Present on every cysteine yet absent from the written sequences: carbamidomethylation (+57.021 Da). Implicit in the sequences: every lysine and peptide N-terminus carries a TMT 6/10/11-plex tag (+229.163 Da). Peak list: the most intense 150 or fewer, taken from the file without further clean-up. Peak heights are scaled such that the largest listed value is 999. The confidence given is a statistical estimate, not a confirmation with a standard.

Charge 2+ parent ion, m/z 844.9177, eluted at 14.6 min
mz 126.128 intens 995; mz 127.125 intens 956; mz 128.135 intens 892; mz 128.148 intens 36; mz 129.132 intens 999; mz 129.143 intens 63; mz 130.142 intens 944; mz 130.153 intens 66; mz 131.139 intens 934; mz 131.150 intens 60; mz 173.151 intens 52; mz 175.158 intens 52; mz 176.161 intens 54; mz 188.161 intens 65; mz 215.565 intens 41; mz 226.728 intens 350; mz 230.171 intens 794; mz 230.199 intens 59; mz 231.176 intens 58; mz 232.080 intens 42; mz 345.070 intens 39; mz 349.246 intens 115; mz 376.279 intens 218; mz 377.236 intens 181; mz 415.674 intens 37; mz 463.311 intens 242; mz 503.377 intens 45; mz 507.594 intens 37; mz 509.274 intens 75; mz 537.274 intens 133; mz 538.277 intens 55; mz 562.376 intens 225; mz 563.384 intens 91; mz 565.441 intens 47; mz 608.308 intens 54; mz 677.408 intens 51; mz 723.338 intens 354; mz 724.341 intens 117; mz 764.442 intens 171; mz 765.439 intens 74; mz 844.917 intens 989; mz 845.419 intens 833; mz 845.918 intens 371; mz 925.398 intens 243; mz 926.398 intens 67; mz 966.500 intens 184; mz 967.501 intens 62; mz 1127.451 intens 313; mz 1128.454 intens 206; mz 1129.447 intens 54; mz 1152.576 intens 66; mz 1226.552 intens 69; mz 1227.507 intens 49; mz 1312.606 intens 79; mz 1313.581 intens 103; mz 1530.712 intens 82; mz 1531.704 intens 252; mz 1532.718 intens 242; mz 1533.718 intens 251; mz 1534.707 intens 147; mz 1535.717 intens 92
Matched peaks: reporter (126.128), reporter (127.125), reporter (128.135), reporter (129.132), reporter (129.143), reporter (130.142), reporter (131.139), reporter (131.150), cleaved tag (230.171), cleaved tag isotope (231.176), CA internal (232.080), a1 (349.246), y1 (376.279), b1 (377.236), y2 (463.311), a2 (509.274), b2 (537.274), b2 isotope (538.277), y3 (562.376), y3 isotope (563.384), b3 (608.308), y4 (677.408), b4 (723.338), b4 isotope (724.341), y5 (764.442), y5 isotope (765.439), parent++ (844.917), parent++ isotope (845.419), parent++ 2nd isotope (845.918), b6 (925.398), b6 isotope (926.398), y7 (966.500), y7 isotope (967.501), b8 (1127.451), b8 isotope (1128.454), b8 2nd isotope (1129.447), y9 (1152.576), b9 (1226.552), y10 (1312.606), b10 (1313.581)
Possible peptides: {"FCADSDSDVSK": "very high"}
Modifications: only the fixed ones
Formula: C65[13C]8H115N15[15N]2O26S
Calculated monoisotopic mass: 1687.8129 Da
Precursor error: +4.7 ppm
Intensity explained: 86%
Backbone bonds with an ion: 9 of 10
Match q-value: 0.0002

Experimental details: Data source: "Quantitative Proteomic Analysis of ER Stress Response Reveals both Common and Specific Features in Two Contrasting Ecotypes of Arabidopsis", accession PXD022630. Origin (species): Arabidopsis thaliana. Sample details: material: whole seedlings. Cleavage enzyme: trypsin. The fragmentation method was HCD, and the measurements were made on Q Exactive.